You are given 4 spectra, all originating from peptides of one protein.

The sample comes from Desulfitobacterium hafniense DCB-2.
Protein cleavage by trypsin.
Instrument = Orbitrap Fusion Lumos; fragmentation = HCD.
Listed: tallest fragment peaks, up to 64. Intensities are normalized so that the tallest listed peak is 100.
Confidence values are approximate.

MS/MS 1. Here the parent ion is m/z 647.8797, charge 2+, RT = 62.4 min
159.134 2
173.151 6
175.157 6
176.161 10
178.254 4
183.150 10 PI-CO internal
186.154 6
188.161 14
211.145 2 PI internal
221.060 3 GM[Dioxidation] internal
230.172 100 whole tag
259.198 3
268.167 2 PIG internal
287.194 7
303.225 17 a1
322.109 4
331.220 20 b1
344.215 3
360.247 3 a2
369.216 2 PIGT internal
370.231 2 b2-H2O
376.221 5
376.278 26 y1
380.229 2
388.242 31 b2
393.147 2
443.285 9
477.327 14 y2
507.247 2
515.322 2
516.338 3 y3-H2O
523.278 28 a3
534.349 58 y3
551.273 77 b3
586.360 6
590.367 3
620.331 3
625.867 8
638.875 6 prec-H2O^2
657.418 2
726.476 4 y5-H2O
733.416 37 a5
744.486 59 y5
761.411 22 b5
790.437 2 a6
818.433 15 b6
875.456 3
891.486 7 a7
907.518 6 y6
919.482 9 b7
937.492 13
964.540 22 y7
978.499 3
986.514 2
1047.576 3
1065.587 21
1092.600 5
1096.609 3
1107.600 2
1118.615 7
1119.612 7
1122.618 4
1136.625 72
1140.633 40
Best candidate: [TMT6plex]-TGM[Dioxidation]PIGTK[TMT6plex] (confidence 0.90)

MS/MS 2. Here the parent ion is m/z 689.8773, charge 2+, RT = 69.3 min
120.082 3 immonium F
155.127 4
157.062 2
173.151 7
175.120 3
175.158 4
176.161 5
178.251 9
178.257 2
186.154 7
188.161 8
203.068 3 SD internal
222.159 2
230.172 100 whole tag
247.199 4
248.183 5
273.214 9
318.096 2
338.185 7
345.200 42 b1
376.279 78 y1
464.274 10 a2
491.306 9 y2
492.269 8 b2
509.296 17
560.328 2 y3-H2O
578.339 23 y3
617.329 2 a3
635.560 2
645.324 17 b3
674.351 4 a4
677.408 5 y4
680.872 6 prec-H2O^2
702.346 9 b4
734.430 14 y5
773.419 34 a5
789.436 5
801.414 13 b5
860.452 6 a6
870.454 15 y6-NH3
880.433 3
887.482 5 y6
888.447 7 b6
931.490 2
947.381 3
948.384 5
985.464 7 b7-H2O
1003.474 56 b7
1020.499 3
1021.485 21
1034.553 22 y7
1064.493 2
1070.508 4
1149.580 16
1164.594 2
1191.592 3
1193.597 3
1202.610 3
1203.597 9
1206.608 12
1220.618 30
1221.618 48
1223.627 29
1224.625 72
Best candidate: [TMT6plex]-DFH[Oxidation]GVSDK[TMT6plex] (confidence 0.90)

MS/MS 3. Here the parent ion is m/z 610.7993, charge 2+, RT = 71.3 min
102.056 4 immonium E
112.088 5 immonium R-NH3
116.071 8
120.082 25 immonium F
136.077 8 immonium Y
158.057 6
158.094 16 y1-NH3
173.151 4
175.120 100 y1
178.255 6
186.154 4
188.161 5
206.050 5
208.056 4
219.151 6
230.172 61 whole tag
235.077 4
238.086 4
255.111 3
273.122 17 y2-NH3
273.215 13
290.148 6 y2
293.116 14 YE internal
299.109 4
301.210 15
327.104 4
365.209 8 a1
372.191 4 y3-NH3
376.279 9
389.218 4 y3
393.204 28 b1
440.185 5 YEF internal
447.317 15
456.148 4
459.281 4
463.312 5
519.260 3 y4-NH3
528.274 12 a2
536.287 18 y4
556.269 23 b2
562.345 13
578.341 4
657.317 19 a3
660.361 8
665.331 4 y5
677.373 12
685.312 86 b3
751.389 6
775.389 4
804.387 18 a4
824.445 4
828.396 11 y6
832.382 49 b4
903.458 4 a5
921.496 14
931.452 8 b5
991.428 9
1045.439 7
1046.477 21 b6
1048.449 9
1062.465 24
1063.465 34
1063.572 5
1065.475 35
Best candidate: [TMT6plex]-M[Dioxidation]YEFVDR (confidence 0.90)

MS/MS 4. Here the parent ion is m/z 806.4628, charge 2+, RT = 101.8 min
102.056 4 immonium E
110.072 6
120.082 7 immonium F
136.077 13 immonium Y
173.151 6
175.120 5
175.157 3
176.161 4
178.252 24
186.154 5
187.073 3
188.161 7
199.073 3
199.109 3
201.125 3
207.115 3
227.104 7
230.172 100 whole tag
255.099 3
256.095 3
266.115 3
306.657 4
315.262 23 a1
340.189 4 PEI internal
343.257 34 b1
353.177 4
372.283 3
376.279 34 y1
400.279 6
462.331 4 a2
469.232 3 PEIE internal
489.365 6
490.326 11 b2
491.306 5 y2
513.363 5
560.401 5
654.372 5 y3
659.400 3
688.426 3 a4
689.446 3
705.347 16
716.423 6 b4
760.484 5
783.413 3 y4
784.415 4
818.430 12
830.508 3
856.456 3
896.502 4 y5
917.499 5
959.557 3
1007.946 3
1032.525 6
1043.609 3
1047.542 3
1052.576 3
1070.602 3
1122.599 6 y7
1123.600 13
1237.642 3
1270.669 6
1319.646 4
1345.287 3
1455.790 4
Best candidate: [TMT6plex]-IFPEIEYDK[TMT6plex] (confidence 0.99)

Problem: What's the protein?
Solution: Large ribosomal subunit protein uL5 (rplE, B8G1X8).

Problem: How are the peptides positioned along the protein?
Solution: TGMPIGTK (81-88), MYEFVDR (96-102), DFHGVSDK (113-120), IFPEIEYDK (137-145).

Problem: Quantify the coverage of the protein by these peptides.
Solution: 32 of 179 amino acid residues (18%).